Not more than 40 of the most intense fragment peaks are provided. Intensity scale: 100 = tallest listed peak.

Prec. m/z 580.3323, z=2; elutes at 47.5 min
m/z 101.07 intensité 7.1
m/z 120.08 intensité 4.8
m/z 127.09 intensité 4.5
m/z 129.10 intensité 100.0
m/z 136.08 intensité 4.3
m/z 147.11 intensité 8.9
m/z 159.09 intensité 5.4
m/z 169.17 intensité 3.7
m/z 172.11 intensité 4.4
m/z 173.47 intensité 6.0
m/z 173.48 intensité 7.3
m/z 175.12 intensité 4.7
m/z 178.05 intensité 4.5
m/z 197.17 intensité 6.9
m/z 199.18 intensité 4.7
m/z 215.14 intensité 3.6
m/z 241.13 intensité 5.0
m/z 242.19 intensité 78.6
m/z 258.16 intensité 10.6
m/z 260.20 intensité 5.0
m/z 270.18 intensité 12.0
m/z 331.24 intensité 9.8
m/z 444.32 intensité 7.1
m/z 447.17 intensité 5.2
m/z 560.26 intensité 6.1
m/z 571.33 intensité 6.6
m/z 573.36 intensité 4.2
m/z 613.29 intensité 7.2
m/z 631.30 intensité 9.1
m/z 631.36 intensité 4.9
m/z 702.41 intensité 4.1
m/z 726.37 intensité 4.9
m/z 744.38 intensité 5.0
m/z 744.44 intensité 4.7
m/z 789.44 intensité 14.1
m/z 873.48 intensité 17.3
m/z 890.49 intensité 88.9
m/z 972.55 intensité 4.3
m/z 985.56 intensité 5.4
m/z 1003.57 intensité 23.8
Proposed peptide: (+57.02)-VLTSEELALK [good, 85%]
PTMs: carbamidomethylation on the N-terminus | Elemental formula: C51H90N12O18 | Calculated monoisotopic mass: 1158.6496 Da | Matched intensity: 72% | Bonds covered: 9 of 9 | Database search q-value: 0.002 | Protein: Uncharacterized protein (DVU_2427, Q729C4) | Residues: 79-88 | Species: Nitratidesulfovibrio vulgaris | Precursor neutral mass: 1158.650 Da
Matched peaks: 129.10 is a1, 147.11 is y1, 215.14 is int. LT, 242.19 is a2, 260.20 is y2, 270.18 is b2, 331.24 is y3, 444.32 is y4, 447.17 is int. TSEE, 571.33 is p-H2O²⁺, 573.36 is y5, 702.41 is y6, 789.44 is y7, 890.49 is y8, 985.56 is y9-H2O, 1003.57 is y9

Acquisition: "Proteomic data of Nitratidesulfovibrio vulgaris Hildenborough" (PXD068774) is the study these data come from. Organism of origin: Nitratidesulfovibrio vulgaris str. Hildenborough. Digested with trypsin. Mass spectrometer Orbitrap Fusion, fragmentation HCD.